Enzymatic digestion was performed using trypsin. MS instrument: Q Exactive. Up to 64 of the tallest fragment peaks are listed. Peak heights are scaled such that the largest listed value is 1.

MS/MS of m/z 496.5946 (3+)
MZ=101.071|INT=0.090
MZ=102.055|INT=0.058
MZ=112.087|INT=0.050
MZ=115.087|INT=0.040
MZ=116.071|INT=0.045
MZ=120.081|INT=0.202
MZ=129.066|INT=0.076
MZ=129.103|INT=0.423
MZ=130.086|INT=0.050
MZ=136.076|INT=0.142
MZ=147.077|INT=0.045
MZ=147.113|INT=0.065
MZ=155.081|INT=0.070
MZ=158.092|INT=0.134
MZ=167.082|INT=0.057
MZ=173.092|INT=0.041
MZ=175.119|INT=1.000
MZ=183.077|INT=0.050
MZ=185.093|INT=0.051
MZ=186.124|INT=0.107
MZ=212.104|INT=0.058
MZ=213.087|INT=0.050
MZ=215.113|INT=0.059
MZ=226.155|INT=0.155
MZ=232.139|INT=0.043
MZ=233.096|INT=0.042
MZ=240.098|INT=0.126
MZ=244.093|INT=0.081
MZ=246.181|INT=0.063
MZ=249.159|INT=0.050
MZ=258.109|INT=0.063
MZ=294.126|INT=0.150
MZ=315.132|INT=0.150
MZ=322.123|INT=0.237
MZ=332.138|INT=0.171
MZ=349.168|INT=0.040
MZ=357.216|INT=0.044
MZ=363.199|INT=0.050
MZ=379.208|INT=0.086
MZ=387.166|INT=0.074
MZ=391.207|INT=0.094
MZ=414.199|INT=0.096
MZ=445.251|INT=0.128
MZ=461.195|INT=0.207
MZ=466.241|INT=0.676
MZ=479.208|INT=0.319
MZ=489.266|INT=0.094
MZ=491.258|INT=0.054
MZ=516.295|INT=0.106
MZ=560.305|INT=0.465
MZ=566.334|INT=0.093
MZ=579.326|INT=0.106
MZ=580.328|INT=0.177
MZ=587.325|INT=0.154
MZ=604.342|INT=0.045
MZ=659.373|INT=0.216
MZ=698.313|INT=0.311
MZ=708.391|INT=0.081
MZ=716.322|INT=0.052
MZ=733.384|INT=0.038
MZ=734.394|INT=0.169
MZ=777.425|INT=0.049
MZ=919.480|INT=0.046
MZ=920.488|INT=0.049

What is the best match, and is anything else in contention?
EAGKTNDLVADQVK
Estimated probability: 99%
Lower-ranked matches: n/a

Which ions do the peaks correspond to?
147.113 (y1), 246.181 (y2), 489.266 (y4), 560.305 (y5), 659.373 (y6), 258.109 (b3), 716.322 (b7), 129.103 (y1-18), 130.086 (y1-17), 357.216 (y3-17), 183.077 (b2-18), 240.098 (b3-18), 185.093 (b4-17^2), 698.313 (b7-18), 491.258 (b10-18^2), 102.055 (a1), 173.092 (a2), 315.132 (internal ADQ), 414.199 (internal VADQ), 101.071 (imm Q)

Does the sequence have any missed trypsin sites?
1, namely after K4.

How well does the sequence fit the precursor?
The theoretical value, m/z 496.5949, yields a relative error of -0.5 ppm.

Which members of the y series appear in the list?
y1, y2, y4, y5 and y6.